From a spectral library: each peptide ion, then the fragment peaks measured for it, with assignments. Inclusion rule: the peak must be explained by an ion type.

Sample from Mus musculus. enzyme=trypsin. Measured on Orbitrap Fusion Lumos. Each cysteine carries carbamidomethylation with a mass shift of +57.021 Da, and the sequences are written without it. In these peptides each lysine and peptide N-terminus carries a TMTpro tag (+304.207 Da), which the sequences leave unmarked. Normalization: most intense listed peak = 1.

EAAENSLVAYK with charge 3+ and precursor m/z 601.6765
mz 136.0754, i 0.12, ann immonium Y
mz 184.0712, i 0.07, ann internal-NS-18
mz 202.0817, i 0.03, ann internal-NS
mz 226.0817, i 0.04, ann internal-EN-18
mz 244.0921, i 0.05, ann internal-EN
mz 305.2138, i 0.16, ann intact tag
mz 434.2556, i 0.17, ann b1
mz 451.3191, i 1.00, ann y1
mz 505.2931, i 0.22, ann b2
mz 576.3300, i 0.39, ann b3
mz 614.3818, i 0.34, ann y2
mz 685.4188, i 0.33, ann y3
mz 705.3724, i 0.44, ann b4
mz 784.4868, i 0.12, ann y4
mz 819.4162, i 0.20, ann b5
mz 878.4507, i 0.05, ann a6
mz 888.4359, i 0.63, ann b6-18
mz 906.4464, i 0.52, ann b6
mz 1019.5303, i 0.06, ann b7
Confidence: confident, 99%